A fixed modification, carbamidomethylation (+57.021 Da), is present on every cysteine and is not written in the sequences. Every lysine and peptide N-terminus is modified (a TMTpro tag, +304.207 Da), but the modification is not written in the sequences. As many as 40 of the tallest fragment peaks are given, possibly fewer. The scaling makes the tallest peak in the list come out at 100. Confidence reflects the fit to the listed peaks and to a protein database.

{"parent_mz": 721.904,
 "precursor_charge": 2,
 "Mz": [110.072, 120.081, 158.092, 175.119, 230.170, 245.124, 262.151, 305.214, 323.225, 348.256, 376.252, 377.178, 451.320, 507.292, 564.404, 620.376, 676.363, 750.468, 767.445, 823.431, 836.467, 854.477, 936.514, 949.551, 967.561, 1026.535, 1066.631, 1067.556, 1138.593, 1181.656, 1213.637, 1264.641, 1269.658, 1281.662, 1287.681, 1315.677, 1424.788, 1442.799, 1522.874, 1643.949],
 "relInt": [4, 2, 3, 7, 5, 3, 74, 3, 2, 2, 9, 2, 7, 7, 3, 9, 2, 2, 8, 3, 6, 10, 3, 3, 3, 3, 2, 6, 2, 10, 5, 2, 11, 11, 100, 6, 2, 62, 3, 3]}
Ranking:
1. AMLFSIVDSR | very strong
Modified residues: only the fixed ones | Monoisotopic mass: 1441.7924 Da | Intensity explained: 58% | Bond coverage: 9 of 9 | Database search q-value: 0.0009 | Observed mass: 1441.793 Da | Stretches of unproven order: none
Fragment annotation:
y2	262.151
precursor	1442.799
b5	854.477
b8	1181.656
b1	376.252
b3	620.376
b4	767.445
b2	507.292
y1	175.119
y9	1067.556
b5-H2O	836.467
y8	936.514
y2-NH3	245.124
y7	823.431
y1-NH3	158.092
cleaved tag	305.214
b6-H2O	949.551
b6	967.561
imm. F	120.081
a1	348.256
y3	377.178
y6	676.363
b7	1066.631

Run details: organism=Python bivittatus. The study asks how post-prandial cardiac hypertrophy in Burmese pythons regresses during fasting after a meal. Python ventricular tissue from several feeding timepoints (2 pythons per timepoint, 2 preparations per ventricle) was profiled by TMT-based proteomics alongside transcriptomics, and FoxO1 function was tested in cultured cardiomyocytes treated with post-fed python plasma. Experimental condition: material: heart ventricle tissue; mixed: pooled feeding timepoints (TMT multiplex). Protease: trypsin. The mass spectrometer used for acquisition was Q Exactive HF-X. Fragment peaks have been charge-reduced to 1+ wherever their charge could be determined.